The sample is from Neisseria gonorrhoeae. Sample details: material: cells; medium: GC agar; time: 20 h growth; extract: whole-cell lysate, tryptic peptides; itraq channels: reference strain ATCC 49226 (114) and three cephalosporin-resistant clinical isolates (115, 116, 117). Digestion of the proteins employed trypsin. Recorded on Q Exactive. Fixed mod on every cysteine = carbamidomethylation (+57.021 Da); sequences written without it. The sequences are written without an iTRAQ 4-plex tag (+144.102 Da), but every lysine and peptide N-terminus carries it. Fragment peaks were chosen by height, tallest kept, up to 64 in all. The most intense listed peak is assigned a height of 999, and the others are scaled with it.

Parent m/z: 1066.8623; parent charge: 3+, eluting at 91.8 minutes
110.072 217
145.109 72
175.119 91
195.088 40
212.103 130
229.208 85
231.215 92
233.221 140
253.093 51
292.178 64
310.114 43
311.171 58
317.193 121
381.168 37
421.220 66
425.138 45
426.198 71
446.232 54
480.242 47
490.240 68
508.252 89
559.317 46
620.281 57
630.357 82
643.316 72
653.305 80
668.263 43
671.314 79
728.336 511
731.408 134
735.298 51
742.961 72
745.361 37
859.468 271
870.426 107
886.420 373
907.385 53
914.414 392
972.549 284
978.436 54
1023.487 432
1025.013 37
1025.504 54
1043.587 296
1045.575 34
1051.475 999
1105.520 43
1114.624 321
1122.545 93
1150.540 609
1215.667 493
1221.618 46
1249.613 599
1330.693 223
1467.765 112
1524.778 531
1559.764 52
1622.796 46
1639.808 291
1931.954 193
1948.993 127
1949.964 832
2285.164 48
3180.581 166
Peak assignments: 175.119 [y(1) +R], 317.193 [y(3) +AA], 446.232 [y(4) +E], 559.317 [y(5) +I], 630.357 [y(6) +A], 731.408 [y(7) +T], 859.468 [y(8) +Q], 972.549 [y(9) +I], 1043.587 [y(10) +A], 1114.624 [y(11) +A], 1215.667 [y(12) +T], 1330.693 [y(13) +D], 1467.765 [y(14) +H], 1524.778 [y(15) +G], 1639.808 [y(16) +N(+0.98)], 1949.964 [y(19) +PNV], 1025.013 [y(20)++ +V], 2285.164 [y(22) +HV], 292.178 [b(1) +F], 421.220 [b(2) +E], 508.252 [b(3) +S], 671.314 [b(4) +Y], 728.336 [b(5) +G], 914.414 [b(6) +W], 1051.475 [b(7) +H], 1150.540 [b(8) +V], 1249.613 [b(9) +V], 1559.764 [b(12) +PNV], 1931.954 [y(19)-H2O], 490.240 [b(3)-H2O], 653.305 [b(4)-H2O], 643.316 [a(4)], 886.420 [a(6)], 1122.545 [a(8)], 1221.618 [a(9)], 195.088 [int. GH], 212.103 [int. PN], 253.093 [int. HD], 310.114 [int. N(+0.98)GH], 311.171 [int. VPN], 381.168 [int. GWH], 425.138 [int. N(+0.98)GHD], 426.198 [int. PNVN(+0.98)], 620.281 [int. PNVN(+0.98)GH], 110.072 [imm H], 145.109 [intact tag]
Candidate: FESYGWHVVPNVN(+0.98)GHDTAAIQTAIEAAR (secure)
Formula: C140[13C]3H212N39[15N]O44
Monoisotopic mass: 3197.5652 Da
Precursor mass error: -0.0 ppm
Explained intensity: 85%
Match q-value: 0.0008